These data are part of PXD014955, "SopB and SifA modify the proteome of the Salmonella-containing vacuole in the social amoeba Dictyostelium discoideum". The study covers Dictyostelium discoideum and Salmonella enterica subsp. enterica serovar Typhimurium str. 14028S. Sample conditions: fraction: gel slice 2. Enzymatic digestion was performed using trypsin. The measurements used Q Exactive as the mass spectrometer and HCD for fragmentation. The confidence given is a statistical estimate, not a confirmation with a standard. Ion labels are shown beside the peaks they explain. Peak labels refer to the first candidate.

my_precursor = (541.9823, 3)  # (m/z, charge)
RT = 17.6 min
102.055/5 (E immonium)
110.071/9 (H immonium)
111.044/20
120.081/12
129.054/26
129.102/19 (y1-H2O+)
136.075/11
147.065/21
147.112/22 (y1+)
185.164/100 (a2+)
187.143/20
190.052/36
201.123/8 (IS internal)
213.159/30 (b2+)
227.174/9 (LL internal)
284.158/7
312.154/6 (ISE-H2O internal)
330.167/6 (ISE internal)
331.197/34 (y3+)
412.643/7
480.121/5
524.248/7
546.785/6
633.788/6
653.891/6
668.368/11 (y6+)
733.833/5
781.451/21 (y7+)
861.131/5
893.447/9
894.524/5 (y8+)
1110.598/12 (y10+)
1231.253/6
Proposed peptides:
1. VISTISELLSIHPSK (almost certain)
PTMs: none | Precursor mass error: +0.5 ppm | Intensity explained: 58% | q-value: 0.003 | Precursor neutral mass: 1622.925 Da | Residues whose order the peaks leave open: V1-I2, S3-I5, S6-E7, S10-H12, P13-S14